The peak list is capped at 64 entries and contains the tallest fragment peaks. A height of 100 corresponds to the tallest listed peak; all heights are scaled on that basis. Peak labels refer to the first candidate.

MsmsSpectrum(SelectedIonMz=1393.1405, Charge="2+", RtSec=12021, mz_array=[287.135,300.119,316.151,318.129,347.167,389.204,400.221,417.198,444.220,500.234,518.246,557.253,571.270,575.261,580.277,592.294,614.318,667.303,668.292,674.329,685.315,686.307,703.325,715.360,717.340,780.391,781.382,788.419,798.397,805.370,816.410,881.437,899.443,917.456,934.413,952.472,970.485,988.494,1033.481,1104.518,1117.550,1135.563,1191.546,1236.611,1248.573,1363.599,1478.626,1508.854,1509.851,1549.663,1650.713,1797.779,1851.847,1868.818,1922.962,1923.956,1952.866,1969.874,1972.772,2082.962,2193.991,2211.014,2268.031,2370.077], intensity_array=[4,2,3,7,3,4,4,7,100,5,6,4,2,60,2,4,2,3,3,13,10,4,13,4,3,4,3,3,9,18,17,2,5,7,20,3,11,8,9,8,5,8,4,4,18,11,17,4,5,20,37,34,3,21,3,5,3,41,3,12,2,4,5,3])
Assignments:
m/z 347.167: y_3
m/z 444.220: y_4
m/z 674.329: y_6
m/z 805.370: y_7
m/z 934.413: y_8
m/z 1033.481: y_9
m/z 1104.518: y_10
m/z 1191.546: y_11
m/z 1248.573: y_12
m/z 1363.599: y_13
m/z 1478.626: y_14
m/z 1549.663: y_15
m/z 1650.713: y_16
m/z 1797.779: y_17
m/z 1868.818: y_18
m/z 1969.874: y_19
m/z 2082.962: y_20
m/z 2268.031: y_22
m/z 318.129: b_3
m/z 417.198: b_4
m/z 518.246: b_5
m/z 703.325: b_7
m/z 816.410: b_8
m/z 917.456: b_9
m/z 988.494: b_10
m/z 1135.563: b_11
m/z 1236.611: b_12
m/z 1851.847: b_19
m/z 2211.014: b_22
m/z 300.119: b_3-H2O
m/z 500.234: b_5-H2O
m/z 557.253: b_6-H2O
m/z 685.315: b_7-H2O
m/z 798.397: b_8-H2O
m/z 899.443: b_9-H2O
m/z 970.485: b_10-H2O
m/z 1117.550: b_11-H2O
m/z 2193.991: b_22-NH3
m/z 389.204: a_4
m/z 788.419: a_8
m/z 287.135: internal TGQ
m/z 316.151: internal TDV
m/z 400.221: internal TGQI
Proposed peptide: TTDVTGQITAFTADDGSAVEMVMPGDR
P(correct): 0.99
Modified residues: none
Explained intensity: 81%
Neutral mass: 2784.266 Da
Stretches of unproven order: T1-D3, G6-Q7, G25-R27

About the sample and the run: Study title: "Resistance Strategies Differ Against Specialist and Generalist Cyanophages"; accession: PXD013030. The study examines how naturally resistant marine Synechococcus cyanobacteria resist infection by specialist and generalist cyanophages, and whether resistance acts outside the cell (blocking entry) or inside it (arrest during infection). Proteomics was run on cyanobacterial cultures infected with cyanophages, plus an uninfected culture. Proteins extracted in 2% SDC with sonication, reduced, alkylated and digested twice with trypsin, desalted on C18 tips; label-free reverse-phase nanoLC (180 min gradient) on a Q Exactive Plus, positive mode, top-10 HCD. Cleaved with trypsin. Dissociation method: HCD.